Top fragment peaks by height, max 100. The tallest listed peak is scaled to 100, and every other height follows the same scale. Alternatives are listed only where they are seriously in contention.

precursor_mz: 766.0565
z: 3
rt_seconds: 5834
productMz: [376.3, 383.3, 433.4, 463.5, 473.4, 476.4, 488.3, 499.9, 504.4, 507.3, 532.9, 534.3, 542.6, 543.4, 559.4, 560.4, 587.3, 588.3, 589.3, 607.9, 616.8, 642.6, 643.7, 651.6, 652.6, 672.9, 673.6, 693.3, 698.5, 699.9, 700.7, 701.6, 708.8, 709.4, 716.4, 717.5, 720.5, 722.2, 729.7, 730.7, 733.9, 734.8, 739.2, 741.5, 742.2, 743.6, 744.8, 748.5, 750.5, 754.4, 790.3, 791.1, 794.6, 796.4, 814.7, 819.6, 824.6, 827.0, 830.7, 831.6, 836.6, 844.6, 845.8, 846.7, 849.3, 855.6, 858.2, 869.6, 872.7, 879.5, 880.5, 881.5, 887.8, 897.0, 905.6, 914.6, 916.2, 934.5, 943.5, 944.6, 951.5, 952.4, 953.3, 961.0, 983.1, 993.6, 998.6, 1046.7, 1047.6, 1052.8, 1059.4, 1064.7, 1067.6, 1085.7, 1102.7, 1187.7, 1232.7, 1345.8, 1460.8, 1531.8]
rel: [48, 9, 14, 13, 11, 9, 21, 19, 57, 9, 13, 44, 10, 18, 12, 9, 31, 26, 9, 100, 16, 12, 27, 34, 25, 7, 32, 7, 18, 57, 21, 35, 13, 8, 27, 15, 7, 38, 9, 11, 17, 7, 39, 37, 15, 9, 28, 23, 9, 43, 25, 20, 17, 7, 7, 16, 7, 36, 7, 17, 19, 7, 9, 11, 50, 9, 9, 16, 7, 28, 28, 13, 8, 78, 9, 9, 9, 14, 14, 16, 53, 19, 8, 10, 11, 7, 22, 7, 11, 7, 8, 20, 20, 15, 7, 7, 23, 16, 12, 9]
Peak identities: 376.3 -> y1 +K[TMT6plex]; 504.4 -> y2 +Q; 651.6 -> y3 +M[Oxidation]; 383.3 -> y4++ +N; 836.6 -> y5 +A; 951.5 -> y6 +D; 476.4 -> y6++; 1064.7 -> y7 +L; 532.9 -> y7++; 488.3 -> b2 +[TMT6plex]-EE; 741.5 -> b5 +PGV; 869.6 -> b6 +Q; 998.6 -> b7 +E; 1085.7 -> b8 +S; 543.4 -> b8++; 1232.7 -> b9 +F; 616.8 -> b9++; 1345.8 -> b10 +L; 673.6 -> b10++; 1460.8 -> b11 +D; 1531.8 -> b12 +A; 897.0 -> b14++ +NM[Oxidation]; 748.5 -> y4-NH3; 934.5 -> y6-NH3; 1046.7 -> y7-H2O; 1047.6 -> y7-NH3; 534.3 -> b8-H2O++; 607.9 -> b9-H2O++; 722.2 -> b11-H2O++; 952.4 -> y6 iso1
Peptide: [TMT6plex]-EEPGVQESFLDANM[Oxidation]QK[TMT6plex]
Conf.: 0.99
Formula: C93[13C]8H160N22[15N]2O34S | Theoretical neutral mass: 2295.1459 Da | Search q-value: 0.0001 | Protein: Histone acetyltransferase KAT6A (KAT6A, Q92794) | Order not fixed by the main ion series: E1-E2, P3-V5

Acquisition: Organism(s): Homo sapiens. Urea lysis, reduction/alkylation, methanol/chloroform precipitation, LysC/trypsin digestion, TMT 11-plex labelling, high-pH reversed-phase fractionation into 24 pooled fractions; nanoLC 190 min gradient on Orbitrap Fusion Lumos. Recorded for this sample: run type: fraction series; strain: Jurkat; material: cells; health: T-cell acute lymphoblastic leukemia cell line; time: 4 hours; tmt channels: vehicle (DMSO) x3, ALV1 1 µM, ALV2 1 µM; fraction: 12. Protease for the digest: trypsin. The spectra come from Orbitrap Fusion Lumos, and fragmentation was by CID. Fragment m/z values are accurate only to about 0.5.